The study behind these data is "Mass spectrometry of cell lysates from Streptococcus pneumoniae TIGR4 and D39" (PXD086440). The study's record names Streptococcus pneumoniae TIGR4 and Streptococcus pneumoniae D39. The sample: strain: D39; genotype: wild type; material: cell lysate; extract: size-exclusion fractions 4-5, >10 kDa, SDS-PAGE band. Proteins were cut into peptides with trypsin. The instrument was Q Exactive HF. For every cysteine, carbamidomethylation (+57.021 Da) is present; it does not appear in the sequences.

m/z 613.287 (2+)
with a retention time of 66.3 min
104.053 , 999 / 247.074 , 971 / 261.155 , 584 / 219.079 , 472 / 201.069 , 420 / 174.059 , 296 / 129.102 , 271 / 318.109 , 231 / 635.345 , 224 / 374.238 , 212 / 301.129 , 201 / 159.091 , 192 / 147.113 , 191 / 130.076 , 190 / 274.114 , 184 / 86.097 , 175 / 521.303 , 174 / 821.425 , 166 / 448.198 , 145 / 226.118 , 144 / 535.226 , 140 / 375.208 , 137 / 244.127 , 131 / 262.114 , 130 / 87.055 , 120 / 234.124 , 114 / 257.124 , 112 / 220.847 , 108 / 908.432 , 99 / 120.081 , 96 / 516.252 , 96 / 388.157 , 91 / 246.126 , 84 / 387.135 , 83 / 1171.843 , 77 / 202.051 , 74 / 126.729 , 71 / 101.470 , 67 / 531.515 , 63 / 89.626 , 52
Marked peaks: {"147.113": "y1", "261.155": "y2", "374.238": "y3", "521.303": "y4", "635.345": "y5", "821.425": "y6", "247.074": "b2", "318.109": "b3", "129.102": "y1-H2O", "244.127": "y2-NH3", "387.135": "b4-H2O", "219.079": "a2", "234.124": "int(NF-CO)", "262.114": "int(NF)", "301.129": "int(WN)", "388.157": "int(SWN)", "448.198": "int(WNF)", "535.226": "int(SWNF)", "86.097": "imm. L/I", "87.055": "imm. N", "104.053": "imm. M", "120.081": "imm. F", "159.091": "imm. W"}
Peptide candidates:
- MDASWNFINK	99%
PTMs: none
Chemical formula: C55H80N14O16S
Explained intensity: 73%
Bond coverage: 8 of 9
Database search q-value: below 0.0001
From protein: Valine--tRNA ligase (valS, Q97S45)
Position in protein: 564-573